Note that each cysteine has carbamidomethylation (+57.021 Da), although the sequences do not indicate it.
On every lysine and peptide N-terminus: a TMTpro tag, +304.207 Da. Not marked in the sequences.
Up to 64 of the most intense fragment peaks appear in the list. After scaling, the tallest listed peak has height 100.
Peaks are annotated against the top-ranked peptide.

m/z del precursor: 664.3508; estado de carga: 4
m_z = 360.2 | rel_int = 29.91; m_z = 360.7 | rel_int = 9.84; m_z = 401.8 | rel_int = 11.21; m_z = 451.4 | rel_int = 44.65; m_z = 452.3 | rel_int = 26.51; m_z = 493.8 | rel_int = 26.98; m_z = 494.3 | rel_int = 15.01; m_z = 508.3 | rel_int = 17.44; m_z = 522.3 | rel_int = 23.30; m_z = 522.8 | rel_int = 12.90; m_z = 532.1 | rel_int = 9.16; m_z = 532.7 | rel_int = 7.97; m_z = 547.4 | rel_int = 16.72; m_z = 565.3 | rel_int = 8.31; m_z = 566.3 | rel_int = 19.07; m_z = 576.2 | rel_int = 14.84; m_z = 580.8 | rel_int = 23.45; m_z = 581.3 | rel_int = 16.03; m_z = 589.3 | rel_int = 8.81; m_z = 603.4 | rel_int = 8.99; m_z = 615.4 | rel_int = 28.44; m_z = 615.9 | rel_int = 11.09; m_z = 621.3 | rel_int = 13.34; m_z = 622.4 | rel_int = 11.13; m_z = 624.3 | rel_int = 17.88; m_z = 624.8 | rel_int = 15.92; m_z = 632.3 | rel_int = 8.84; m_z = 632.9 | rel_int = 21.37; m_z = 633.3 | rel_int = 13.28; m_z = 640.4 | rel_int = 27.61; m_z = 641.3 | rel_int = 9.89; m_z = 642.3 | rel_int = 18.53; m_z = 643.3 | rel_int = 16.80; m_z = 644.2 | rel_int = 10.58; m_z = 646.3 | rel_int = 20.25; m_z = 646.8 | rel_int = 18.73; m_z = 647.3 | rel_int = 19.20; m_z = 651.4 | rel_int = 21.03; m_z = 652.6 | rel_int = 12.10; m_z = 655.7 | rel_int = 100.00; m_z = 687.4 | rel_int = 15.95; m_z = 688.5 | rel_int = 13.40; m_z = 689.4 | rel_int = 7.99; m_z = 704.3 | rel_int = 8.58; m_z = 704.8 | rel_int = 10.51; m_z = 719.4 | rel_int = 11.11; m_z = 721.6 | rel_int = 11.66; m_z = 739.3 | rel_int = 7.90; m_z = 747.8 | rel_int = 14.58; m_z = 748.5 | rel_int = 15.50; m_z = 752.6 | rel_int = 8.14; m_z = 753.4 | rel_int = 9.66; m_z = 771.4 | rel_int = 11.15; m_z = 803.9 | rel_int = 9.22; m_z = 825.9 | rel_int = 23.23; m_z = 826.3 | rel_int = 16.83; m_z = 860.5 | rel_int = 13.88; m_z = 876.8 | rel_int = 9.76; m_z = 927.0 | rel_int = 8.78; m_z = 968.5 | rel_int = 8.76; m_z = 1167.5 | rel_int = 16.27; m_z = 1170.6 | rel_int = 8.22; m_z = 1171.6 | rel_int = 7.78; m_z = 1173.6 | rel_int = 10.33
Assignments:
y(1): 451.4
y(2): 565.3
y(4): 719.4
y(10) 2+: 704.3
y(11) 2+: 747.8
y(13) 2+: 825.9
y(14) 2+: 876.8
y(15) 2+: 927.0
b(3): 603.4
b(10) 2+: 624.3
b(16) 2+: 968.5
Best hit: GIQQATTGVSQETSENPGNK (confidence 99%)
Modified residues: only the fixed ones | Elemental formula: C98[13C]14H186N28[15N]4O41 | Calculated monoisotopic mass: 2653.3804 Da | Precursor mass error: -2.4 ppm | Intensity explained: 16% | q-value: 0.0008 | Source protein: Glucocorticoid receptor (NR3C1, P04150) | Taxon: Homo sapiens | Precursor neutral mass: 2653.374 Da

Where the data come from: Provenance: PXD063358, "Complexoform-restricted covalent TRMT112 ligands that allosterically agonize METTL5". organism=Homo sapiens. Recorded for this sample: strain: Ramos; material: cells; extract: streptavidin enrichment of probe-labelled proteins (protein-directed ABPP); method: TMT multiplex, MS3, Orbitrap; multiplexed conditions: DMSO or competitors FWG-1A, FWG-1B, FWG-2A, FWG-2B (50 µM, 3 h) followed by alkyne probes FWG-3A, FWG-3B, FWG-4A, FWG-4B (10 µM, 1 h); fraction: 06. Enzymatic digestion was performed using trypsin. The technique used to fragment the peptides was CID. Low-resolution MS/MS; allow 0.5 m/z on fragment masses.